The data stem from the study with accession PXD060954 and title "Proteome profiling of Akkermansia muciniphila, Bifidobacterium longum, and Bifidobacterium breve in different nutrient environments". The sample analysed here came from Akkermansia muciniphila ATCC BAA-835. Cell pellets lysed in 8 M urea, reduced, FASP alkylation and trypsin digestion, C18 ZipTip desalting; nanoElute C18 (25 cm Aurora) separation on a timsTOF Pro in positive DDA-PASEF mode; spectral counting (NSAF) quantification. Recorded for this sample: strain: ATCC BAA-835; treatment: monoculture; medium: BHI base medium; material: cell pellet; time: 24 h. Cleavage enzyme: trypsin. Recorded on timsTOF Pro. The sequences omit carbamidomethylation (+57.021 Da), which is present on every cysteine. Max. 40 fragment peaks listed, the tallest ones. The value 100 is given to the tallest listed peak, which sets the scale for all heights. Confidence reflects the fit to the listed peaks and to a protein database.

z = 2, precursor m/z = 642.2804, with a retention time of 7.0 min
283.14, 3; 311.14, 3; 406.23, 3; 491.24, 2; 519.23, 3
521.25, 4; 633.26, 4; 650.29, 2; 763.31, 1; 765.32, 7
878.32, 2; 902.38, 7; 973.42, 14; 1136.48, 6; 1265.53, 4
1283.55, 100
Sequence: FYAHDEN[Deamidated]STAK
Estimated confidence: 0.99
PTMs: deamidation on N7
Formula: C56H78N14O21
Monoisotopic mass: 1282.5466 Da
Precursor error: -0.3 ppm
Intensity explained: 96%
Backbone bonds with an ion: 7 of 10
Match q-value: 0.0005
From protein: Small ribosomal subunit protein uS17 (rpsQ, B2UMT0)
Protein positions: 53-63
Protein's organism: Akkermansia muciniphila
Peaks accounted for: 283.14 a2; 311.14 b2; 406.23 y4; 491.24 a4; 519.23 b4; 521.25 y5; 650.29 y6; 763.31 b6; 765.32 y7; 878.32 b7; 902.38 y8; 973.42 y9; 1136.48 y10; 1283.55 precursor